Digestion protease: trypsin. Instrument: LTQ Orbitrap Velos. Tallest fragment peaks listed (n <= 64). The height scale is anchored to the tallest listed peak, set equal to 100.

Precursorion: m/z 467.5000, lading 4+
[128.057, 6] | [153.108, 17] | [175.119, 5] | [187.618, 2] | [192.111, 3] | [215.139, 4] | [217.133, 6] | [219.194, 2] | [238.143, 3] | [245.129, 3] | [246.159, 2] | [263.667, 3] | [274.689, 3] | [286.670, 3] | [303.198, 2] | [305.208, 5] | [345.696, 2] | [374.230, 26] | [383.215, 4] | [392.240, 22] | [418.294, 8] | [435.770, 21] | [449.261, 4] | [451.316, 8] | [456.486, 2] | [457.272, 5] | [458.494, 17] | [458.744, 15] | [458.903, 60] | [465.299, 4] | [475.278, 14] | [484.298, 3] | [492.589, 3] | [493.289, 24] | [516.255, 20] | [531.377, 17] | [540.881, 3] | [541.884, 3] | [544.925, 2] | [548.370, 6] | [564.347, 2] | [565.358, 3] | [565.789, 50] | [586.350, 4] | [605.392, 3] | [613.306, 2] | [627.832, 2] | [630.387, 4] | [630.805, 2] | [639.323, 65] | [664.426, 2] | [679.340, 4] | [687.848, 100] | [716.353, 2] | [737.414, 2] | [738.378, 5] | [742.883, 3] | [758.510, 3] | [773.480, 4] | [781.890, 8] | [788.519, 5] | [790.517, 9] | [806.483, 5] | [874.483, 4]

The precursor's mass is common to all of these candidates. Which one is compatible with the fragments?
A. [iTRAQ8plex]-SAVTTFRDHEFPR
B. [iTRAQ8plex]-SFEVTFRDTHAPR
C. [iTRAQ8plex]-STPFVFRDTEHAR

Option C, [iTRAQ8plex]-STPFVFRDTEHAR.

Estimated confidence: 99%
Annotation:
175.119,y1
246.159,y2
383.215,y3
192.111,y3^2
613.306,y5
516.255,y8^2
565.789,y9^2
639.323,y10^2
687.848,y11^2
458.903,y11^3
738.378,y12^2
492.589,y12^3
392.240,b1
493.289,b2
737.414,b4
742.883,b10^2
630.805,y10-17^2
679.340,y11-17^2
475.278,b2-18
465.299,a2
217.133,internal-PF-28
245.129,internal-PF